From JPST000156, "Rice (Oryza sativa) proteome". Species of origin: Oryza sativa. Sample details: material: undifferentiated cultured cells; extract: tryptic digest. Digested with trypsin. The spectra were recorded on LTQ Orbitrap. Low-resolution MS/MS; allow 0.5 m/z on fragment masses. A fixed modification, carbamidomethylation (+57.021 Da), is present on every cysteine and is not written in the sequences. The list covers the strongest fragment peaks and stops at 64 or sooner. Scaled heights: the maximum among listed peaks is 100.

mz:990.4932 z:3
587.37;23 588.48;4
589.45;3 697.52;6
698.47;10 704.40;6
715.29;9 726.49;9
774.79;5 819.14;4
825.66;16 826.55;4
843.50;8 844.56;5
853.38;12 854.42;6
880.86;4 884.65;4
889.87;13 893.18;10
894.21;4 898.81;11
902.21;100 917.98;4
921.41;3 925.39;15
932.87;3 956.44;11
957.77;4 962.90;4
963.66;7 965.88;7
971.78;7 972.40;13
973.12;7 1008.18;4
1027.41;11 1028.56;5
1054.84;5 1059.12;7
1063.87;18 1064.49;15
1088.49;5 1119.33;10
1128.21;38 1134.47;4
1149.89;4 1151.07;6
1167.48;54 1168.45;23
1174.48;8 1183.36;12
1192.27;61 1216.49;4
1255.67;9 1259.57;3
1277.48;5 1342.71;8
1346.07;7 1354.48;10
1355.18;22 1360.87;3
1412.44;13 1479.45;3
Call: FENLHLVGEGAPPDATFFALQQPDLDK (90%)
Elemental formula: C136H201N33O42
Monoisotopic mass: 2968.4607 Da
Precursor error: -1.0 ppm
Cleavages seen: 11 of 26
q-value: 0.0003
Neutral mass: 2968.458 Da
Residues whose order the peaks leave open: F1-V7, G8-E9, G10-A11, P12-F17, P23-L25
Explained peaks:
m/z 902.21: y16 2+
m/z 1192.27: b22 2+
m/z 1167.48: b11
m/z 1128.21: b21 2+
m/z 587.37: y5
m/z 1168.45: b11 isotope
m/z 1063.87: b20 2+
m/z 1412.44: b26 2+
m/z 889.87: b17-NH3 2+ or b17-H2O 2+
m/z 972.40: b18 2+
m/z 853.38: b7 or y15 2+
m/z 956.44: y8
m/z 898.81: b17 2+ or y25 3+
m/z 1027.41: y9
m/z 1354.48: b25 2+
m/z 715.29: y6
m/z 843.50: y7
m/z 1174.48: y10
m/z 1059.12: y20 2+
m/z 965.88: y18 2+
m/z 1028.56: y9 isotope
m/z 844.56: y7 isotope
m/z 588.48: y5 isotope
m/z 962.90: b18-H2O 2+